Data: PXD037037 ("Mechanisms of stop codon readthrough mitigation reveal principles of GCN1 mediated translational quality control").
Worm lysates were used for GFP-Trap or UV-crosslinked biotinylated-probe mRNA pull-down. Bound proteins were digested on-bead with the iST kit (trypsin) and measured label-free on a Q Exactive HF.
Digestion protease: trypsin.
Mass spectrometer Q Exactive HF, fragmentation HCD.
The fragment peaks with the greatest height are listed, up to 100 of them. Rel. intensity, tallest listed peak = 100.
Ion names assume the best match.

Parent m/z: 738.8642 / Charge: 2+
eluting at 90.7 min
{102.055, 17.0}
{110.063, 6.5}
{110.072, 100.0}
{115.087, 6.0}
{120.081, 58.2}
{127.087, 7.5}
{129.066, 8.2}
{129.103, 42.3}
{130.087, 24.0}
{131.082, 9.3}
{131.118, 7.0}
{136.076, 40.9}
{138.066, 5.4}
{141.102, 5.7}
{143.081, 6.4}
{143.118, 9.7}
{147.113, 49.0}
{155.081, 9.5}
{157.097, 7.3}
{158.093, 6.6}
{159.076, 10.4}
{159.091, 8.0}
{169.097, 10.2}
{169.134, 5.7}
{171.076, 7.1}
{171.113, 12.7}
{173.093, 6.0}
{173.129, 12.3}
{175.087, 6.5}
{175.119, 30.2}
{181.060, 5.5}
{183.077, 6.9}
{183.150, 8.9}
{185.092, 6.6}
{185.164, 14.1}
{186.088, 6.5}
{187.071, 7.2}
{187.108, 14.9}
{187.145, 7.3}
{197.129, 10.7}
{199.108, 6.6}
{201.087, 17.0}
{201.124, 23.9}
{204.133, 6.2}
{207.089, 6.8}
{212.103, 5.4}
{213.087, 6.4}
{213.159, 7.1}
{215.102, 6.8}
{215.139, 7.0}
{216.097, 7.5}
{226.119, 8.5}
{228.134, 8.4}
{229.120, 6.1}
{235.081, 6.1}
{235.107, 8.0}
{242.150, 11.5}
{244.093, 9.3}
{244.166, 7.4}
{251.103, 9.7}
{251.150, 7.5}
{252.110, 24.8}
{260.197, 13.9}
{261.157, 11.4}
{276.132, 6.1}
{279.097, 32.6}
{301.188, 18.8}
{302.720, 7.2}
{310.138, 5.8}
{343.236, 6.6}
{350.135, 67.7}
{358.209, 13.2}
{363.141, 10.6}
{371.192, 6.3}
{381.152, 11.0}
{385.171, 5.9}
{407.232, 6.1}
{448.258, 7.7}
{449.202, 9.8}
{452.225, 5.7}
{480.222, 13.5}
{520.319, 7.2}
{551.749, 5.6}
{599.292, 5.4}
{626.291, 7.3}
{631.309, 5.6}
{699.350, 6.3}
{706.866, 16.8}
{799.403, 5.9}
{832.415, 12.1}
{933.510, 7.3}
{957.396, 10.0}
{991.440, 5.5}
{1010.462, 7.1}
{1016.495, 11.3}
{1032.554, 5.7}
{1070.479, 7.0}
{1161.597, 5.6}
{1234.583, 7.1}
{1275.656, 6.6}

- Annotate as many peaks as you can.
  147.113  y1
260.197  y2
407.232  y3
520.319  y4
252.110  b2
381.152  b3
480.222  b4
129.103  y1-H2O
130.087  y1-NH3
343.236  y3-CH4SO
933.510  y8-CH4SO
1275.656  y11-CH4SO
235.081  b2-NH3
363.141  b3-H2O
452.225  a4
706.866  parent-CH4SO^2+
102.055  immonium E
110.072  immonium H
120.081  immonium F

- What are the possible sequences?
  HNEVFNTDIM(ox)LK
Confidence in the match: confident

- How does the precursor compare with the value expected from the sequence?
  The computed m/z is 738.8612; the error is therefore +4.0 ppm.

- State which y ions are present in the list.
  y1, y2, y3 and y4.

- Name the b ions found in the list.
  b2, b3 and b4.

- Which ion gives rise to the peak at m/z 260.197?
  m/z 260.197 is due to y2, that is, the last 2 residues (LK), charge 1+.